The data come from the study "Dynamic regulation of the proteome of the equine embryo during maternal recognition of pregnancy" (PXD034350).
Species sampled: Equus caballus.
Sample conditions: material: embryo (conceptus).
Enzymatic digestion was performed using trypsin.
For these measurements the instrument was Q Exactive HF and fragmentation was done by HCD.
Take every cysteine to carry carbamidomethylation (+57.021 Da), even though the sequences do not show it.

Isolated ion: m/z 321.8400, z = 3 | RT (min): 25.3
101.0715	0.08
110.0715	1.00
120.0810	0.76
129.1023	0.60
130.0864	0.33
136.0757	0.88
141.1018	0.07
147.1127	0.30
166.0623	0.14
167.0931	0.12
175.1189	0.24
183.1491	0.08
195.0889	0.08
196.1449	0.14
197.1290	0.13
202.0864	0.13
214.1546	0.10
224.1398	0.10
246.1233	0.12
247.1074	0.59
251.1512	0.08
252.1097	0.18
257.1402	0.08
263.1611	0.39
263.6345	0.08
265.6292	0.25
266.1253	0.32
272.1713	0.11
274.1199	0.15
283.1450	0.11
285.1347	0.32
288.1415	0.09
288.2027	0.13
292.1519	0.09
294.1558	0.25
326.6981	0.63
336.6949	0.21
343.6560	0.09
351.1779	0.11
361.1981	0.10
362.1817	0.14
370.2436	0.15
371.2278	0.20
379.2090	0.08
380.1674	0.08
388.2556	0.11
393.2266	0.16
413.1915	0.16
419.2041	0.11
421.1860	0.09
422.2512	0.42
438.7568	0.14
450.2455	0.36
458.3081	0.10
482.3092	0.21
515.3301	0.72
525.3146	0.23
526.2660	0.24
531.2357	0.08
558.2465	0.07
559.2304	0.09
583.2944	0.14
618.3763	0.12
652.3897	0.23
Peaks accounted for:
mz,ion
147.11,y1
388.26,y3
525.31,y4
263.16,y4(2+)
336.69,y5(2+)
129.10,y1-H2O
130.09,y1-NH3
370.24,y3-H2O
371.23,y3-NH3
274.12,b2-H2O
421.19,b3-H2O
558.25,b4-H2O
559.23,b4-NH3
343.66,b5-H2O(2+)
101.07,a1
379.21,internal HQL
413.19,internal FHQ
110.07,imm H
120.08,imm F
136.08,imm Y
Proposed peptide: QYFHQLK (confidence 0.98)
Mods: none; Chemical formula: C46H66N12O11; Error: +0.8 ppm; Share of listed intensity explained: 42%; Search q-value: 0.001; Source protein: Leucine-rich PPR motif-containing protein, mitochondrial (LRPPRC, F6YN63); Position in protein: 607-613; Protein's organism: Equus caballus